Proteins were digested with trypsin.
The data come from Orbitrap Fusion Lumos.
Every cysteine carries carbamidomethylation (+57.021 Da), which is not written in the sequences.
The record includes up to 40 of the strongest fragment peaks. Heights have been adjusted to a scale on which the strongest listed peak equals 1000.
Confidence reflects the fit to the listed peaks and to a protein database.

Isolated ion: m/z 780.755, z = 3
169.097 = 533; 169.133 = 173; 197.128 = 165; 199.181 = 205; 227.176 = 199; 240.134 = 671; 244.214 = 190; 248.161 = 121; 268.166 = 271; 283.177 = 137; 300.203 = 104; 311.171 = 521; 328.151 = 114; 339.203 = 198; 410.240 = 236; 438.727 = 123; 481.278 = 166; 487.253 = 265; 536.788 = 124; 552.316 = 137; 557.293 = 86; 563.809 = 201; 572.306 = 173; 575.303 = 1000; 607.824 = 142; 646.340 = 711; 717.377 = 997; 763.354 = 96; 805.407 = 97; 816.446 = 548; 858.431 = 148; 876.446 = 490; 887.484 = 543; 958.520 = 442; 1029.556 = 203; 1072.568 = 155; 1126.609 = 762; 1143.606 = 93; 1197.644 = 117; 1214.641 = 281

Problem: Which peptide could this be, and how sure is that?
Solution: LLEGFSSAAPVAAPAAAVAAPTETK (near certain)

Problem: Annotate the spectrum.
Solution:
int(AP): 169.097
int(PV-CO): 169.133
int(PV): 197.128
a2: 199.181
b2: 227.176
int(AAP): 240.134
y2: 248.161
int(APV): 268.166
int(AAPA): 311.171
int(PTE): 328.151
int(AAPV): 339.203
int(PAAAV): 410.240
int(PAAAVA): 481.278
y5-H2O: 557.293
y12²⁺: 563.809
y5: 575.303
y6: 646.340
y7: 717.377
b8: 805.407
y8: 816.446
b9-H2O: 858.431
b9: 876.446
y9: 887.484
y10: 958.520
y11: 1029.556
b11: 1072.568
y12: 1126.609
b12: 1143.606
y13: 1197.644
b13: 1214.641